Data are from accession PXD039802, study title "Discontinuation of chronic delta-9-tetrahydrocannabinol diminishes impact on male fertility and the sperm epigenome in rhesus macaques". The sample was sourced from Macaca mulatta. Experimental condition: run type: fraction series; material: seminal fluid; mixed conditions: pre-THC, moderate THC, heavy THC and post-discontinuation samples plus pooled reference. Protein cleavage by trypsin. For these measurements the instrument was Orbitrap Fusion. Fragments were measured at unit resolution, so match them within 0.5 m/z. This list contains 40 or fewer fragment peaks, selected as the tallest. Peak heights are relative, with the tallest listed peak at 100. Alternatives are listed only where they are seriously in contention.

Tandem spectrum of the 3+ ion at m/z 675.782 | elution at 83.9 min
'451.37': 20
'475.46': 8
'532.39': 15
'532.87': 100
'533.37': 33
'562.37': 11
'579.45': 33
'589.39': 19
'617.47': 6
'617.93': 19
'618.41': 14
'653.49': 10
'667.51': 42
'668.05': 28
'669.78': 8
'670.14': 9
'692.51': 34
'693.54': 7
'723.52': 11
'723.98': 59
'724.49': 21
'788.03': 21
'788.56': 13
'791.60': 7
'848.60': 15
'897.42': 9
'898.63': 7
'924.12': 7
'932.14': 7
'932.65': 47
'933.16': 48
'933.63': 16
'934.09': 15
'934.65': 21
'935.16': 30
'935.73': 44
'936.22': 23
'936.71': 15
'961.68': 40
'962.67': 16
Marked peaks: 451.37 -> y1+, 579.45 -> y2+, 692.51 -> y3+, 791.60 -> y4+, 848.60 -> y5+, 961.68 -> y6+, 475.46 -> b3++, 532.87 -> b4++, 589.39 -> b5++, 617.93 -> b6++, 667.51 -> b7++, 723.98 -> b8++, 788.03 -> b9++, 562.37 -> y2-NH3+, 932.65 -> b3-NH3+, 670.14 -> precursor-H2O+++, 693.54 -> y3+ isotope, 962.67 -> y6+ isotope
Peptide: [+304.2071]-LK[+304.2071]VDLGVLQK[+304.2071] - confident
Molecular formula: C75[13C]21H168N16[15N]6O23 | Calculated monoisotopic mass: 2024.3179 Da | Backbone bonds with an ion: 7 of 9 | Measured neutral mass: 2024.324 Da